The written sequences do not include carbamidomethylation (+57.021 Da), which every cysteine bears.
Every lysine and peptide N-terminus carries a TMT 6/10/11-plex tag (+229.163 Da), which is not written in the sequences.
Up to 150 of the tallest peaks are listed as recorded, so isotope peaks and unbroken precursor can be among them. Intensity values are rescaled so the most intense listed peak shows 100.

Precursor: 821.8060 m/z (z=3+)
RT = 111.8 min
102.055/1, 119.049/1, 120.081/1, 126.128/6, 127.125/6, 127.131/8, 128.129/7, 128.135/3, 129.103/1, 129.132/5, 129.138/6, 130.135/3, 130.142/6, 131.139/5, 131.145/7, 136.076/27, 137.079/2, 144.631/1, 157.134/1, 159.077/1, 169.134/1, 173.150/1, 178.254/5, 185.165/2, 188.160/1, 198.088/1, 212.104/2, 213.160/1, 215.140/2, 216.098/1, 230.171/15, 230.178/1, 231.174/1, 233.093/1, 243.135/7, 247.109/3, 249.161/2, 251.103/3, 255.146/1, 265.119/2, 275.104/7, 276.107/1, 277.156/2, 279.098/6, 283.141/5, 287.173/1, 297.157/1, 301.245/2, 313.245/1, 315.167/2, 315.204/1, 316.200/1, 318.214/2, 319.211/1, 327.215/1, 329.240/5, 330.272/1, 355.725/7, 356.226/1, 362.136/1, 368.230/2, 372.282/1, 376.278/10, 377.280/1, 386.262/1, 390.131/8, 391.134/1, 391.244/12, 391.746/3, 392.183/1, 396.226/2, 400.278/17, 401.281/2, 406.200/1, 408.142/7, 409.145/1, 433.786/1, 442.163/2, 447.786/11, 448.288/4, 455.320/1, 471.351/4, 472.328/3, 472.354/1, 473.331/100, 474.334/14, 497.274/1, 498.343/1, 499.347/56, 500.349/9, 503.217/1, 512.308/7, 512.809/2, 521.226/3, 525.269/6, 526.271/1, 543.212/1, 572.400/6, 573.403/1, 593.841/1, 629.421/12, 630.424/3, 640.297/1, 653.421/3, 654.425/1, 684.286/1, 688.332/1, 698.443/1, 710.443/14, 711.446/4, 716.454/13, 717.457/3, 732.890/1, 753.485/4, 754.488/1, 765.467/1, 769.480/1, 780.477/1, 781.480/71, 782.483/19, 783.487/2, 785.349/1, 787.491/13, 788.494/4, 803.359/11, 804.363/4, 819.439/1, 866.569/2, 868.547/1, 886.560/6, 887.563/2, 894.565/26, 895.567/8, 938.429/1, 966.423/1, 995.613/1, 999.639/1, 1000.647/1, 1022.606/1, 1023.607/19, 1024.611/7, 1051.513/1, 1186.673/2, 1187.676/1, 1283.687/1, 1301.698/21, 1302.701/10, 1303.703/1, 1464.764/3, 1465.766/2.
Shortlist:
1. VAVPGGAIEYDYLVASGVPK	confident, 99%
PTMs: only the fixed ones
Calculated monoisotopic mass: 2462.3827 Da
Share of listed intensity explained: 85%
Taxon: Desulfitobacterium hafniense
Order not fixed by the main ion series: P4-G5
Peak annotations: y2 at 473.331; b7 at 781.480; b3 at 499.347; immonium Y at 136.076; b8 at 894.565; b11 at 1301.698; b7 isotope at 782.483; b9 at 1023.607; b2 at 400.278; whole tag at 230.171; b6 at 710.443; y2 isotope at 474.334; y6 at 787.491; y5 at 716.454; y4 at 629.421; y1 at 376.278; b11 isotope at 1302.701; b3 isotope at 500.349; internal EYD-H2O at 390.131; reporter at 127.131; b8 isotope at 895.567; reporter at 128.129; reporter at 131.145; internal IE at 243.135; internal EYD at 408.142; b9 isotope at 1024.611; reporter at 126.128; internal PGGAIE at 525.269; reporter at 127.125; reporter at 129.138; internal YD at 279.098; reporter at 130.142; y7 at 886.560; y3 at 572.400; internal PGGA at 283.141; reporter at 129.132; reporter at 131.139; b1 at 329.240; b6 isotope at 711.446; a3 at 471.351; a7 at 753.485; y6 isotope at 788.494; internal YD-CO at 251.103; y5 isotope at 717.457; b12 at 1464.764; b5 at 653.421; reporter at 130.135; internal IEYD at 521.226; reporter at 128.135; y4 isotope at 630.424; internal PGGAI at 396.226; b12 isotope at 1465.766; internal YDY at 442.163; internal YL-CO at 249.161; b10 at 1186.673; internal YL at 277.156; b2 isotope at 401.281; immonium Y isotope at 137.079; internal LV-CO at 185.165; internal PGG at 212.104; y7 isotope at 887.563; a8 at 866.569; internal IE-CO at 215.140; internal VASG at 315.167; a1 at 301.245; b7 2nd isotope at 783.487; a9 at 995.613; internal PGGAIE isotope at 526.271; internal DYL at 392.183; b11 2nd isotope at 1303.703; y3 isotope at 573.403; a2 at 372.282; y1 isotope at 377.280; a7 isotope at 754.488; y5-H2O at 698.443; y6-H2O at 769.480; internal LV at 213.160; internal EYD isotope at 409.145; y2-H2O at 455.320; b5 isotope at 654.425; y8 at 999.639; internal ASG-H2O at 198.088; whole tag isotope at 231.174; internal EYD-H2O isotope at 391.134; internal IEY at 406.200; y7-H2O at 868.547; y8 isotope at 1000.647; immonium E at 102.055; internal AS at 159.077; b10 isotope at 1187.676; a3 isotope at 472.354; b11-H2O at 1283.687; internal ASG at 216.098

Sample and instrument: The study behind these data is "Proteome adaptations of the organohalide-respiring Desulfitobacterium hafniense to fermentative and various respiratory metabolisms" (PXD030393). Species of origin: Desulfitobacterium hafniense DCB-2. Sample details: strain: DCB-2; material: cells; extract: OFF-Gel peptide fraction; fraction: 02. Peptides were generated by digestion with trypsin. The mass spectrometer used was Orbitrap Fusion Lumos, with HCD as the fragmentation method.